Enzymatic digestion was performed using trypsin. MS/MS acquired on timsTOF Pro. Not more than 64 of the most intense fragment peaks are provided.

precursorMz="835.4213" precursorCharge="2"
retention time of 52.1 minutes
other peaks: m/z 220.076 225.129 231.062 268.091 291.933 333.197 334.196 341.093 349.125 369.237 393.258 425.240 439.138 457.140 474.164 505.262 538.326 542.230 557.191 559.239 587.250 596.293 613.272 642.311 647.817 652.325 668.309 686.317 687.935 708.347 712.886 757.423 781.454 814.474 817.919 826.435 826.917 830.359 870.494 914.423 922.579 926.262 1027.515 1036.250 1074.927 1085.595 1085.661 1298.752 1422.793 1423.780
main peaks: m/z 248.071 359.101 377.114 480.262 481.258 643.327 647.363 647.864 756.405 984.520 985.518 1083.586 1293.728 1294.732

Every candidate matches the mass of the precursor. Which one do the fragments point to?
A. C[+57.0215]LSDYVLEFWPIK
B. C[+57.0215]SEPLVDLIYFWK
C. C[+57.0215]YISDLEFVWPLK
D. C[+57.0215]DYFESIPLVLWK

Final answer: B, C[+57.0215]SEPLVDLIYFWK. How many b and y ions match? 0 for A, 16 for B, 0 for C and 1 for D.

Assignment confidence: 99%
Labelled peaks: 220.08 a2, 248.07 b2, 333.20 y2, 359.10 b3-18, 377.11 b3, 425.24 int. PLVD, 474.16 b4, 480.26 y3, 538.33 int. PLVDL, 587.25 b5, 643.33 y4, 647.36 y10^2, 647.86 y10^2+i, 668.31 b6-18, 686.32 b6, 756.41 y5, 826.92 parent-17^2, 914.42 b8, 984.52 y7, 985.52 y7+i, 1027.52 b9, 1083.59 y8, 1293.73 y10, 1294.73 y10+i, 1422.79 y11